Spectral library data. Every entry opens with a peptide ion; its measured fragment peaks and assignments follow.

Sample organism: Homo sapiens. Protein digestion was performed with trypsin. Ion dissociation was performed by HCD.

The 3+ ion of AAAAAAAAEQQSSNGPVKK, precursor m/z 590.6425
• 115.087 51% a2
• 129.066 1%
• 129.102 9% y1-H2O
• 130.086 3% y1-NH3
• 136.076 2%
• 141.102 3%
• 143.070 3%
• 143.081 98% b2
• 144.131 1%
• 147.112 10% y1
• 167.541 1%
• 169.097 36%
• 183.477 1%
• 201.086 4% internal-AE
• 214.118 100% b3
• 240.099 2%
• 240.134 17%
• 242.113 2%
• 257.160 19% a4
• 257.184 2%
• 257.197 1% y2-H2O
• 272.123 3% internal-AAE
• 275.206 11% y2
• 285.155 48% b4
• 311.170 13%
• 313.149 3%
• 328.198 13% a5
• 343.161 2% internal-AAAE
• 356.193 27% b5
• 357.192 3%
• 382.207 6%
• 385.446 2%
• 399.233 4% a6
• 400.182 2% internal-AAEQ
• 414.197 2%
• 427.227 13% b6
• 433.615 2%
• 471.216 2%
• 471.327 6% y4
• 498.266 3% b7
• 527.782 2% y10-H2O++
• 528.282 4% y10-NH3++
• 528.348 12% y5
• 536.791 8% y10++
• 537.285 3%
• 537.935 2%
• 556.266 4%
• 601.310 14% y11++
• 618.814 2%
• 628.321 2% y12-NH3++
• 636.830 36% y12++
• 642.393 3% y6
• 663.834 3% y13-NH3++
• 670.342 2%
• 672.349 59% y13++
• 684.318 3%
• 698.870 2%
• 699.346 3% y14-NH3++
• 706.385 3%
• 707.867 89% y14++
• 729.431 13% y7
• 734.381 3% y15-H2O++
• 734.869 10% y15-NH3++
• 743.385 94% y15++
• 770.394 8% y16-NH3++
• 778.904 64% y16++
• 805.419 3% y17-H2O++
• 814.423 75% y17++
• 816.456 31% y8
• 849.931 7%
• 850.432 9%
• 850.945 3%
• 852.215 2%
• 926.501 3% y9-H2O
• 927.484 8% y9-NH3
• 944.517 20% y9
• 953.477 3%
• 1055.539 8% y10-NH3
• 1072.570 17% y10
• 1183.623 3%
• 1201.615 19% y11
• 1272.647 19% y12
• 1568.681 3%
P(correct): 0.99

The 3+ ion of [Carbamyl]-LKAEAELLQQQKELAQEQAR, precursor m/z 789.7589
• 173.092 33% internal-AE-CO
• 175.119 35% y1
• 182.128 12%
• 197.165 12%
• 201.087 34% internal-AE
• 201.123 19%
• 215.139 11%
• 228.134 16%
• 239.113 10%
• 239.151 12%
• 240.098 12%
• 240.134 13%
• 242.149 14% internal-LQ
• 242.186 78%
• 253.093 18%
• 257.124 12% internal-QQ
• 257.197 17% a2
• 268.166 20% b2-NH3
• 272.124 16% internal-AEA
• 275.208 50%
• 285.135 22%
• 285.192 16% b2
• 295.212 18%
• 313.221 20%
• 314.170 36% internal-AEL
• 330.130 16% internal-EAE
• 338.218 15% b3-H2O
• 356.228 33% b3
• 357.178 11%
• 374.215 29% y3
• 388.291 26%
• 391.163 12%
• 401.166 27% internal-AEAE
• 429.223 21%
• 443.215 13% internal-EAEL
• 449.239 24%
• 457.219 21%
• 485.272 12% b4
• 503.257 26% y4
• 514.252 16%
• 529.258 12%
• 535.363 15%
• 536.791 11% y9++
• 556.307 11% b5
• 572.254 19%
• 625.308 10%
• 627.341 13%
• 630.813 60%
• 631.315 89% y5
• 642.345 20%
• 655.845 15% y11-H2O++
• 702.353 85% y6
• 704.350 43%
• 711.362 13%
• 719.873 16% y12-H2O++
• 720.370 34% y12-NH3++
• 728.879 15% y12++
• 737.734 15% y19+++
• 738.059 26%
• 755.423 32%
• 781.387 18%
• 785.420 23% y13++
• 791.445 100%
• 809.447 15%
• 815.445 85% y7
• 841.963 25% y14++
• 868.505 13%
• 873.327 17%
• 897.979 12% y15-NH3++
• 906.483 15% y15++
• 906.980 29% y15++ 13C
• 926.467 11% y8-H2O
• 933.484 11% y16-NH3++
• 942.001 39% y16++
• 944.495 97%
• 946.484 14%
• 986.420 15%
• 997.523 16% b17++
• 1006.518 30% y17++
• 1008.533 30%
• 1027.405 28%
• 1033.533 18% y18-NH3++
• 1042.044 80% y18++
• 1045.413 22%
• 1072.574 74% y9
• 1123.563 54%
• 1133.499 10%
• 1174.476 25%
• 1182.620 11% y10-H2O
• 1183.610 13% y10-NH3
• 1192.482 26%
• 1200.627 51% y10
• 1260.622 26%
• 1305.579 26%
• 1311.669 22% y11-NH3
• 1328.689 45% y11
• 1439.732 15% y12-NH3
• 1456.740 31% y12
• 1457.744 33% y12 13C
• 1569.816 20%
P(correct): 0.90
Other possibilities: LK[Carbamyl]AEAELLQQQKELAQEQAR (0.10)

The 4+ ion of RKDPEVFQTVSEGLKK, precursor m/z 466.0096
• 110.071 4%
• 120.080 47% immonium F
• 129.102 70% y1-H2O
• 130.086 4% y1-NH3
• 136.075 17%
• 137.234 3%
• 143.117 3%
• 147.112 8% y1
• 164.627 5%
• 165.102 12%
• 166.061 6%
• 167.081 6%
• 173.128 14%
• 175.119 4%
• 185.092 8%
• 186.123 4%
• 195.076 7%
• 199.107 5% internal-PE-CO
• 200.618 5% b3++
• 212.102 6%
• 217.081 11% internal-SE
• 219.148 8% internal-VF-CO
• 227.102 9% internal-PE
• 234.123 8%
• 242.186 9% internal-LK
• 247.143 5% internal-VF
• 251.150 21%
• 257.196 7% y2-H2O
• 274.103 30% internal-SEG
• 275.207 23% y2
• 276.133 13% internal-FQ
• 290.928 3%
• 299.668 13%
• 304.659 4% b5-H2O++
• 313.666 12% b5++
• 331.197 9% y6++
• 332.650 5%
• 346.849 11%
• 349.203 16%
• 350.217 8%
• 352.161 9%
• 352.526 3%
• 359.170 6% internal-FQT-H2O
• 359.191 9%
• 362.191 6%
• 363.200 20% b6++
• 377.182 4% internal-FQT
• 380.155 4%
• 385.549 3%
• 387.205 13%
• 388.291 7% y3
• 400.229 28% b3
• 414.226 6%
• 420.219 10%
• 422.736 24%
• 423.890 7%
• 428.721 3%
• 436.733 27% b7++
• 445.247 43%
• 445.312 31% y4
• 455.248 6%
• 460.243 6%
• 478.255 7%
• 483.244 3%
• 486.769 11% y9-NH3++
• 492.751 8%
• 493.246 5%
• 495.772 4%
• 499.298 4%
• 500.763 17% b8++
• 503.775 6%
• 519.291 6%
• 528.779 5%
• 529.276 6%
• 533.294 5%
• 542.282 20% b9-H2O++
• 551.287 16% b9++
• 556.345 10% y5-H2O
• 574.355 18% y5
• 626.325 26% b5
• 643.376 6% y6-H2O
• 661.387 100% y6
• 697.403 7%
• 725.392 25% b6
• 737.362 5% b13++
• 743.451 3%
• 760.456 13% y7
• 772.431 11%
• 773.392 11%
• 774.504 3%
• 808.432 6%
• 826.444 7%
• 838.412 8%
• 861.502 12% y8
• 872.464 17% b7
• 1540.693 3%
• 1553.684 4%
• 1679.714 5%
• 1710.596 3%
• 1761.599 4%
P(correct): 0.99

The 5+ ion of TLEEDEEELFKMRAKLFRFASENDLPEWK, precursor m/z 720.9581
• 129.102 4% y1-H2O
• 130.086 4% y1-NH3
• 142.123 2%
• 143.118 4%
• 147.113 6% y1
• 159.092 13% immonium W
• 169.134 2%
• 187.144 100% a2
• 195.076 2%
• 197.128 2% b2-H2O
• 199.108 2%
• 213.087 2%
• 215.139 25% b2
• 227.102 7%
• 231.097 7%
• 241.082 8%
• 243.134 3%
• 245.076 6%
• 259.092 5%
• 288.170 2%
• 315.181 2% y2-H2O
• 316.162 2% y2-NH3
• 333.192 25% y2
• 344.181 2% b3
• 356.109 7% internal-EED-H2O
• 374.118 3% internal-EED
• 413.180 2% internal-PEW
• 485.149 2%
• 559.287 15% y4
• 672.371 9% y5
• 746.720 2% y18+++
• 749.880 3%
• 750.128 2%
• 754.138 2%
• 754.384 2%
• 754.635 3%
• 782.899 4%
• 783.145 7%
• 783.393 9%
• 789.420 2% y19+++
• 810.655 5%
• 810.903 10% y13-H2O++
• 811.151 10%
• 811.642 3%
• 815.157 7%
• 815.405 11%
• 815.652 10%
• 838.433 8% y20+++
• 838.656 5%
• 838.778 5%
• 838.916 7%
• 839.129 8%
• 842.914 30%
• 843.163 53%
• 843.414 52%
• 844.407 3%
• 847.416 17%
• 847.666 36%
• 847.917 37%
• 848.657 4%
• 857.084 2%
• 875.685 3%
• 875.938 6%
• 876.168 8%
• 876.457 11%
• 876.823 4%
• 877.127 4%
• 894.087 2%
• 894.425 4%
• 894.771 2%
• 899.759 8%
• 905.763 4%
• 919.155 6% y22+++
• 937.459 2%
• 943.791 4%
• 962.178 5% y23+++
• 962.501 11%
• 977.154 2%
• 977.477 4%
• 977.832 3%
• 978.021 2%
• 978.514 3%
• 999.512 2%
• 1005.191 3% y24+++
• 1005.516 6%
• 1012.823 2%
• 1018.828 2%
• 1043.042 2%
• 1043.528 13% y25+++
• 1080.865 2%
• 1086.536 2% y26+++
• 1107.069 2%
• 1229.108 3%
• 1229.599 5%
• 1285.638 2%
• 1349.125 2%
• 1358.645 3%
• 1399.191 2% b23-NH3++
• 1406.164 3%
• 1415.180 2%
P(correct): 0.99